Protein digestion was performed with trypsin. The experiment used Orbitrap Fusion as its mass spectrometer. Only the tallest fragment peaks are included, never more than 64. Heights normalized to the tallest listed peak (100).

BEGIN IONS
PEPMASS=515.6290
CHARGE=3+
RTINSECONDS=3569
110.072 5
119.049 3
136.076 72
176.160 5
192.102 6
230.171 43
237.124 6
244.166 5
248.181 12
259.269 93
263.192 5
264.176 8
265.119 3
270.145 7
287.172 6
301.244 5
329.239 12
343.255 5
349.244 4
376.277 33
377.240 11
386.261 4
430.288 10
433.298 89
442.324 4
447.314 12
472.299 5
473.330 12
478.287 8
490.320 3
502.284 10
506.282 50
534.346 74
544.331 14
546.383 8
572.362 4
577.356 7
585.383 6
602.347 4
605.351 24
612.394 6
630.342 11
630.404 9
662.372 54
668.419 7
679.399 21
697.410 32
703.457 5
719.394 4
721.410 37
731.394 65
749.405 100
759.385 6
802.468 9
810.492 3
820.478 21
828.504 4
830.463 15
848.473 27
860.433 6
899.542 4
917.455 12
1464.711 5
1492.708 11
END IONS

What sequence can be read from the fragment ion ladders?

Taking the precursor at m/z 515.6290 with its charge of 3+, we get a neutral mass of 1543.865 Da.

Take water plus a proton (19.018) as the start and read the y series from the C-terminus:
y1 376.277: +357.259 = K(+229.16)
y2 433.298: +57.021 = G
y3 534.346: +101.048 = T
y4 697.410: +163.064 = Y
What is left from the last y ion to MH+: 847.46 = a stretch of undetermined residues

b ladder as read from the N-terminus, with a proton (1.007) as the base:
b1 377.240: +376.233 = F with the terminal +229.16
b2 506.282: +129.042 = E
b3 605.351: +99.069 = V
b4 662.372: +57.021 = G
b5 749.405: +87.033 = S
b6 848.473: +99.068 = V

The peptide (+229.16)-FEVGSVYTGK(+229.16) is the match, with a theoretical mass of 1543.865 Da.

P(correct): 0.99
Ions assigned: Imm-Y at 136.076 | tag ion at 230.171 | YT-CO internal at 237.124 | YT internal at 265.119 | a1 at 349.244 | y1 at 376.277 | b1 at 377.240 | y2 at 433.298 | a2 at 478.287 | b2 at 506.282 | y3 at 534.346 | a3 at 577.356 | b3 at 605.351 | b4 at 662.372 | y4-H2O at 679.399 | y4 at 697.410 | a5 at 721.410 | b5-H2O at 731.394 | b5 at 749.405 | a6 at 820.478 | b6-H2O at 830.463 | b6 at 848.473